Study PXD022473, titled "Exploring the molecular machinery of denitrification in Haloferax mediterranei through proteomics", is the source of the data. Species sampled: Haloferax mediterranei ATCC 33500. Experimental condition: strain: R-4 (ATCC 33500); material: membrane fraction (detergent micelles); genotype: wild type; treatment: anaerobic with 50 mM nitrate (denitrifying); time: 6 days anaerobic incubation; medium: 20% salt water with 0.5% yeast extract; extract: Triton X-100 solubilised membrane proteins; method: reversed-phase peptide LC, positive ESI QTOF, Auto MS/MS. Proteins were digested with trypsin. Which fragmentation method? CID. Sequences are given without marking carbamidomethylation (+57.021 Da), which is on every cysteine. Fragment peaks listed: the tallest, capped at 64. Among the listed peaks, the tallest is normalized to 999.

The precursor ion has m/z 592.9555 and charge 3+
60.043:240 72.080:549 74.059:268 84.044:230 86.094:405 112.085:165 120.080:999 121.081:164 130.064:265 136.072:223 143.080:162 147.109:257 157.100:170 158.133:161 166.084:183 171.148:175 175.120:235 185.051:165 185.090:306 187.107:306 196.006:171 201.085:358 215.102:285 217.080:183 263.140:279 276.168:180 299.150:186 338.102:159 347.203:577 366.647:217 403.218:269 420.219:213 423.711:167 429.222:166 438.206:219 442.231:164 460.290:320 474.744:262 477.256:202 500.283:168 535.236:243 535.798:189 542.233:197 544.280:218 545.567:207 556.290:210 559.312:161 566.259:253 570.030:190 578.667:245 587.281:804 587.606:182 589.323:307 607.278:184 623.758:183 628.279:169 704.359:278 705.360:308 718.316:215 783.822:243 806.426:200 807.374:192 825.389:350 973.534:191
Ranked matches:
1) ETGHSLAEFTDEIATR (90%)
Mods: none
Theoretical neutral mass: 1775.8326 Da
Mass error: +6.8 ppm
Backbone bonds with an ion: 7 of 15
Protein: HAD family hydrolase (gph, I3R1M3)
Residues: 70-85
Species: Haloferax mediterranei
Neutral mass: 1775.845 Da
Order not shown by the fragments: E1-E8, F9-T10
Interpreted peaks: {"imm(S)": 60.043, "imm(T)": 74.059, "imm(E-H2O)": 84.044, "imm(L/I)": 86.094, "imm(F)": 120.080, "y1": 175.120, "y2": 276.168, "y3": 347.203, "y4": 460.290, "p-NH3^3+": 587.281, "y5": 589.323, "b6-H2O": 607.278, "y6": 704.359, "b8-H2O": 807.374, "b8": 825.389}